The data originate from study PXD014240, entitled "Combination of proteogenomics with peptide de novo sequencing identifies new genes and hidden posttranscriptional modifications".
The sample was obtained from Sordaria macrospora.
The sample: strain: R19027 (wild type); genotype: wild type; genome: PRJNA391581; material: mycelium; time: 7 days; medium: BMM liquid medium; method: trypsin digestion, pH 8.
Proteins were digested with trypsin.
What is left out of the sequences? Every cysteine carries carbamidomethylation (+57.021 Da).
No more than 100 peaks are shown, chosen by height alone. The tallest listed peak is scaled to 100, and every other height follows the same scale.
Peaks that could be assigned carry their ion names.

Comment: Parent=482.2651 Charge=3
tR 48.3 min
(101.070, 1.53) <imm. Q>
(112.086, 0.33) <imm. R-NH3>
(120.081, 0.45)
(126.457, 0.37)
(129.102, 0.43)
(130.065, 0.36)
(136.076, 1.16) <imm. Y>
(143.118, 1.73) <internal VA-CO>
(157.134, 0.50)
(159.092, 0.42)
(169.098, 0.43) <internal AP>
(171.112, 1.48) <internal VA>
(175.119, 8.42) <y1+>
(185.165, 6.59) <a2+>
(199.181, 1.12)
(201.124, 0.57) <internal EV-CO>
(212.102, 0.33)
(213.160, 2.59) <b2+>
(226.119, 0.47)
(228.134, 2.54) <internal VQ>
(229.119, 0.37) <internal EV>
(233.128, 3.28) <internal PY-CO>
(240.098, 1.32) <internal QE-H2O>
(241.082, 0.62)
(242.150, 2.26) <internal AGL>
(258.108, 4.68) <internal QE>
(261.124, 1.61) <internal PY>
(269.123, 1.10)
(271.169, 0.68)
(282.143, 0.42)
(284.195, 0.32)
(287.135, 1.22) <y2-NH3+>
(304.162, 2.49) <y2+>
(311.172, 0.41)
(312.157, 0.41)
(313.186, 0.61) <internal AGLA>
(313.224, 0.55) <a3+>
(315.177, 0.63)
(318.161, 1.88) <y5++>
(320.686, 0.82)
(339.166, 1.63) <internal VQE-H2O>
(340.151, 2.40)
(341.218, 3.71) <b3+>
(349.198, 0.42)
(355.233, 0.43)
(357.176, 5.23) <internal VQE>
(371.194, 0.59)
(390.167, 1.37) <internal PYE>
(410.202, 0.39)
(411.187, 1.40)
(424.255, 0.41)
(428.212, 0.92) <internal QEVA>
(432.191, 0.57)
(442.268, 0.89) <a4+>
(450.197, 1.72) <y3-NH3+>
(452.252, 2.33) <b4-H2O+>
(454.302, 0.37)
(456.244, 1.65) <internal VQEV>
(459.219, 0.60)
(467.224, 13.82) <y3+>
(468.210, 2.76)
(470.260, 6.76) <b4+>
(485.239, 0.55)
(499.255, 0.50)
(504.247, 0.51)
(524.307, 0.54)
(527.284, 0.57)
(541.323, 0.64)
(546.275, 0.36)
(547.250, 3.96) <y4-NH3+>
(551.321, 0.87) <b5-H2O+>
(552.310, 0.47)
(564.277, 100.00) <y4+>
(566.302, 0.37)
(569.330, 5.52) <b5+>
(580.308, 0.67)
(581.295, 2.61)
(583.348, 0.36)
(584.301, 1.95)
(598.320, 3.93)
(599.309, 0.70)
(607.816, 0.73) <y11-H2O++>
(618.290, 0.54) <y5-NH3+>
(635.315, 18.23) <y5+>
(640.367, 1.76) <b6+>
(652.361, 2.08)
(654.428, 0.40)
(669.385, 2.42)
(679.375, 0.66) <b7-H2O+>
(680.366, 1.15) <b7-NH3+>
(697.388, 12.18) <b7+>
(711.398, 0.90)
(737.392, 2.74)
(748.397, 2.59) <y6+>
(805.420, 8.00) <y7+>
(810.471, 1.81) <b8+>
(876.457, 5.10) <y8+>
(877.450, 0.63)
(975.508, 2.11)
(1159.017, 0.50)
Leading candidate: IVQEVAGLAPYER
Match probability: 99%
Mods: none
Formula: C65H105N17O20
Monoisotopic mass: 1443.7722 Da
Precursor error: +0.9 ppm
Bond coverage: 11 of 12
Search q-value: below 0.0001
Precursor neutral mass: 1443.773 Da
Order taken from the database: I1-V2